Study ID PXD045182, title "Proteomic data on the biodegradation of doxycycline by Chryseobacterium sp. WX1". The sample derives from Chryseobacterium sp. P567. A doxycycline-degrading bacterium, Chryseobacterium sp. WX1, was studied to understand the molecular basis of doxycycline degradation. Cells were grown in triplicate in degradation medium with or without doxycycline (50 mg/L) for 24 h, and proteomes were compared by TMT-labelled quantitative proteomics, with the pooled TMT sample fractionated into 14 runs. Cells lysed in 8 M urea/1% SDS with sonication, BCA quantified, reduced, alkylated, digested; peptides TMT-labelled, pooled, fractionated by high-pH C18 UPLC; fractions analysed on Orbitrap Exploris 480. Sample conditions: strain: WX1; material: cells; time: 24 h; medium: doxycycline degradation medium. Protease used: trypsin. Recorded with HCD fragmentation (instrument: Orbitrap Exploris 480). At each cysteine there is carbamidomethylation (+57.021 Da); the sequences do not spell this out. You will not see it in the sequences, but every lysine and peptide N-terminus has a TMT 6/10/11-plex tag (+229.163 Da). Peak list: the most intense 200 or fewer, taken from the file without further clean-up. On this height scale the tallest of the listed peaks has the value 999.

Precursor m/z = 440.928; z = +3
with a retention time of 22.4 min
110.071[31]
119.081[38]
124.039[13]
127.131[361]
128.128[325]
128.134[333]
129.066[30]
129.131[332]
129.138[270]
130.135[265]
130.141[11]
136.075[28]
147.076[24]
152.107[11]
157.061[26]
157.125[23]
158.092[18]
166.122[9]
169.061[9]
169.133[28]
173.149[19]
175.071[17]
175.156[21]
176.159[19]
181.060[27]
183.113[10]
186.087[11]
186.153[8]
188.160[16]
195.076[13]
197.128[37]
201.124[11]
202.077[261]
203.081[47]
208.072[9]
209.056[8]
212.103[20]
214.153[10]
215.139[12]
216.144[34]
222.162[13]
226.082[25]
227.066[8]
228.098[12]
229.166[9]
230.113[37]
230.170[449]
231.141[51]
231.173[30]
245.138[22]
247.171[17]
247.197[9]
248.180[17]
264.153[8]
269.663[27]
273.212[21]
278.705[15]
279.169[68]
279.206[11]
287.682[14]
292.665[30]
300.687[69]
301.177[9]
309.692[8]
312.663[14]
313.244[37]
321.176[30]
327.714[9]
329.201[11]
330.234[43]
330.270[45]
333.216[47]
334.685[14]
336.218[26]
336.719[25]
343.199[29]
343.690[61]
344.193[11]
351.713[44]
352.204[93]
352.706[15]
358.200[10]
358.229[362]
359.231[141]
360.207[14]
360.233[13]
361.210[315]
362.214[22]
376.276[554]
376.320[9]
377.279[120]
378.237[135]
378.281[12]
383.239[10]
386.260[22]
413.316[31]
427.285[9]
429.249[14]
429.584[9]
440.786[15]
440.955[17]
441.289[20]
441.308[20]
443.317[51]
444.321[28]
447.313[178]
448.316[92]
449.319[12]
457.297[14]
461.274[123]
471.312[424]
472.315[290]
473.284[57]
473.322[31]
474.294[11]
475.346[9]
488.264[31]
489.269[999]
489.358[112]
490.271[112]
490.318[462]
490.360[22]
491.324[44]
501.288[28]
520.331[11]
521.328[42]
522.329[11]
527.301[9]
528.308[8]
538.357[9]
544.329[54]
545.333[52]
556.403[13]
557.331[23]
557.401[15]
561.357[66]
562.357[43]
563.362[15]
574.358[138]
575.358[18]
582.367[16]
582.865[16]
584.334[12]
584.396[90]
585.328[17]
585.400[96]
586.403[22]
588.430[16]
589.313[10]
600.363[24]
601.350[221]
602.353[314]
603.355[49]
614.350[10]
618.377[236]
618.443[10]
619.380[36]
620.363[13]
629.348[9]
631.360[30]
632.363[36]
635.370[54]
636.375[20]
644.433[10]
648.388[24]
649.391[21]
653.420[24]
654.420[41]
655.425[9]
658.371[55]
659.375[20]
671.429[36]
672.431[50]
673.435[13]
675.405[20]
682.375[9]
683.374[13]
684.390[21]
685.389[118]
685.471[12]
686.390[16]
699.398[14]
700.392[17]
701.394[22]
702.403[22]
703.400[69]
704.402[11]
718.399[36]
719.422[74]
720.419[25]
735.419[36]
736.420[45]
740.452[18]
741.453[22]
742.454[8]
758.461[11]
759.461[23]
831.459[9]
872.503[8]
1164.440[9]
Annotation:
- 376.28: y_1 +K
- 490.32: y_2 +N
- 618.38: y_3 +Q
- 309.69: y_3^2+
- 719.42: y_4 +T
- 361.21: b_1 +M
- 489.27: b_2 +Q
- 602.35: b_3 +I
- 703.40: b_4 +T
- 831.46: b_5 +Q
- 600.36: y_3-18
- 601.35: y_3-17
- 301.18: y_3-17^2+
- 585.33: b_3-17
- 685.39: b_4-18
- 333.22: a_1
- 461.27: a_2
- 574.36: a_3
- 675.41: a_4
- 197.13: int. IT-18
- 212.10: int. TQ-18
- 215.14: int. IT
- 230.11: int. TQ
- 343.20: int. QIT
- 230.17: tag ion
- 127.13: reporter
- 128.13: reporter
- 128.13: reporter
- 129.13: reporter
- 129.14: reporter
- 130.14: reporter
- 130.14: reporter
- 231.17: tag ion isotope
- 362.21: b_1 isotope
- 377.28: y_1 isotope
- 378.28: y_1 2nd isotope
- 490.27: b_2 isotope
- 491.32: y_2 isotope
- 575.36: a_3 isotope
- 603.36: b_3 isotope
- 619.38: y_3 isotope
- 686.39: b_4-18 isotope
- 704.40: b_4 isotope
- 720.42: y_4 isotope
Putative IDs:
#1 MQITQNK (99%)
Modified residues: only the fixed ones; Bond coverage: 6 of 6; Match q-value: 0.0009; Observed mass: 1319.762 Da; Order taken from the database: none